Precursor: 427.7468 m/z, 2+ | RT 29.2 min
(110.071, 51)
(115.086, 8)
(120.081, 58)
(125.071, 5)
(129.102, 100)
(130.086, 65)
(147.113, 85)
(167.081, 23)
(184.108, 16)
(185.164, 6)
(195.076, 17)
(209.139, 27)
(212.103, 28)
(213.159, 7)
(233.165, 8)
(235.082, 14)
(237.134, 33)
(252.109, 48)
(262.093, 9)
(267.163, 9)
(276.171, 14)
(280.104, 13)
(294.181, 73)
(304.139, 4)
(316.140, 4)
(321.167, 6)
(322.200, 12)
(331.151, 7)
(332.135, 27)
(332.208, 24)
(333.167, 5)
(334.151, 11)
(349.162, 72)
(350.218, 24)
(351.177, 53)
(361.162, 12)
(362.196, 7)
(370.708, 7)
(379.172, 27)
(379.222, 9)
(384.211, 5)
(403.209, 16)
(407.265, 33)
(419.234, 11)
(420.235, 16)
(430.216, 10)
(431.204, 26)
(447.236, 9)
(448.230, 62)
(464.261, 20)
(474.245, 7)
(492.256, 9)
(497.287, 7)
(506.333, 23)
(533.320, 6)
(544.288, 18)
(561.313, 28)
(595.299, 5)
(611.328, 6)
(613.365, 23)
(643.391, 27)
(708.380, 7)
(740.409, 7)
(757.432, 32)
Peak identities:
y1+ +K	147.113
y2+ +F	294.181
y3+ +I	407.265
y4+ +V	506.333
y5+ +H	643.391
y5++	322.200
y6+ +N	757.432
y6++	379.222
b2+ +PN	212.103
b3+ +H	349.162
b4+ +V	448.230
b5+ +I	561.313
b6+ +F	708.380
y1-H2O+	129.102
y1-NH3+	130.086
y2-H2O+	276.171
y6-NH3+	740.409
y6-NH3++	370.708
b2-NH3+	195.076
b3-H2O+	331.151
b3-NH3+	332.135
b4-H2O+	430.216
b4-NH3+	431.204
b5-NH3+	544.288
a2+	184.108
a3+	321.167
a4+	420.235
a5+	533.320
p-NH3++	419.234
int. VI-CO	185.164
int. HV-CO	209.139
int. VI	213.159
int. HV	237.134
int. NH	252.109
int. HVI	350.218
int. NHV	351.177
int. NHVI	464.261
int. HVIF	497.287
imm H	110.071
imm F	120.081
Best candidate: PNHVIFK
Confidence: confident
Other contenders: none
PTMs: none
Elemental formula: C41H63N11O9
Calculated monoisotopic mass: 853.4810 Da
Precursor mass error: -2.3 ppm
Intensity explained: 82%
Precursor neutral mass: 853.479 Da
Stretches of unproven order: none

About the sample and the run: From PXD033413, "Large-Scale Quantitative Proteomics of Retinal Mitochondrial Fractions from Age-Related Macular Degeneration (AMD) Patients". The sample was prepared from Homo sapiens. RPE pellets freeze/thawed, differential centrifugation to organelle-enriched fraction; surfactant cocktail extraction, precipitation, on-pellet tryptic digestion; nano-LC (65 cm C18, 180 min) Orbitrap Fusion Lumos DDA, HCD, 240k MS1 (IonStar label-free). Sample conditions: material: retinal pigment epithelium, organelle-enriched fraction; clinical group: early AMD (Minnesota Grading System stage 2). Protein cleavage by trypsin. Recorded on Orbitrap Fusion Lumos.